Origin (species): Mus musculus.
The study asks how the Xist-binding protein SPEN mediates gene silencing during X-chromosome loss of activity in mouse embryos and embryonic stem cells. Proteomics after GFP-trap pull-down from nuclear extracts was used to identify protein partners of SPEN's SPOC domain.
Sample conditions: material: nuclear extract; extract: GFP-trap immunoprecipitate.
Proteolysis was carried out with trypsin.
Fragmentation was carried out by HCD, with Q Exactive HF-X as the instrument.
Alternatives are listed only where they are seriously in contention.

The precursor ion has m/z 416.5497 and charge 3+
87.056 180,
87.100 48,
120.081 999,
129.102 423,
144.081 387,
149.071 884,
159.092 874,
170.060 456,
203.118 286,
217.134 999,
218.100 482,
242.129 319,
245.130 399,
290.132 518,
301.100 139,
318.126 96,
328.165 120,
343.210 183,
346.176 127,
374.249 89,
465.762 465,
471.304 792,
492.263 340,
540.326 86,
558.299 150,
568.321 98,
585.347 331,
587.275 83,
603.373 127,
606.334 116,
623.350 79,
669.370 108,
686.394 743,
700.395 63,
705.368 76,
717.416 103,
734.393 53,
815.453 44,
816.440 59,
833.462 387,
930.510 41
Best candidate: WMPFTNPARK
Reliability: confident
Calculated monoisotopic mass: 1246.6281 Da
Cleavages seen: 6 of 9
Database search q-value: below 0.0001
From protein: DNA methyltransferase 1-associated protein 1 (Dmap1, Q9JI44)
Position in protein: 97-106
Neutral mass: 1246.627 Da
Stretches of unproven order: W1-M2, A8-K10
Peak identities:
  374.25 y3
  471.30 y4
  585.35 y5
  686.39 y6
  833.46 y7
  930.51 y8
  465.76 y8(2+)
  318.13 b2
  129.10 y1-H2O
  568.32 y5-NH3
  669.37 y6-NH3
  815.45 y7-H2O
  816.44 y7-NH3
  290.13 a2
  217.13 internal PF-CO
  245.13 internal PF
  328.17 internal PFT-H2O
  346.18 internal PFT
  87.06 immonium N
  120.08 immonium F
  159.09 immonium W